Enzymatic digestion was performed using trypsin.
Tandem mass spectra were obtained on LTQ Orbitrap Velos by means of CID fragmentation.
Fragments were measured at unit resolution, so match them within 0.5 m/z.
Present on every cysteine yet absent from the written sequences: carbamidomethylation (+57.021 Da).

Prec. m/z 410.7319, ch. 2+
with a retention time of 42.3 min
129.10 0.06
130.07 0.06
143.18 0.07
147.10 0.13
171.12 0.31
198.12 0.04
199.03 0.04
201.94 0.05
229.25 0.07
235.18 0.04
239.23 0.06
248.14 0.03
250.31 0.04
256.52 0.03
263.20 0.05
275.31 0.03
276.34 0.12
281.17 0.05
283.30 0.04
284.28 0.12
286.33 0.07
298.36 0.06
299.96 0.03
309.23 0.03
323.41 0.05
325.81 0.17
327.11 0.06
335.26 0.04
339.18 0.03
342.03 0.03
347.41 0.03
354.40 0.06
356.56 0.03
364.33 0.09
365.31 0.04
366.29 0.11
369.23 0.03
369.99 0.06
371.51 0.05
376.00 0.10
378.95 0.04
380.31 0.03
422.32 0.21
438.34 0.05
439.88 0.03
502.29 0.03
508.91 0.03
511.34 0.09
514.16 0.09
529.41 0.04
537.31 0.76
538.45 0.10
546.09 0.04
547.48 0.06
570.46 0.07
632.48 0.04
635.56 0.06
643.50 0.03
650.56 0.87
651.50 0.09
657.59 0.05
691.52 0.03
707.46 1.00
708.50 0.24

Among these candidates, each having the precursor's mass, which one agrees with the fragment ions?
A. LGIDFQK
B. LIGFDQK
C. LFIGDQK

Answer: A

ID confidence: 99%
What each peak is: {"147.10": "y1", "275.31": "y2", "422.32": "y3", "537.31": "y4", "650.56": "y5", "325.81": "y5(2+)", "707.46": "y6", "171.12": "b2", "284.28": "b3", "632.48": "y5-H2O", "143.18": "a2", "538.45": "y4 13C", "651.50": "y5 13C", "708.50": "y6 13C"}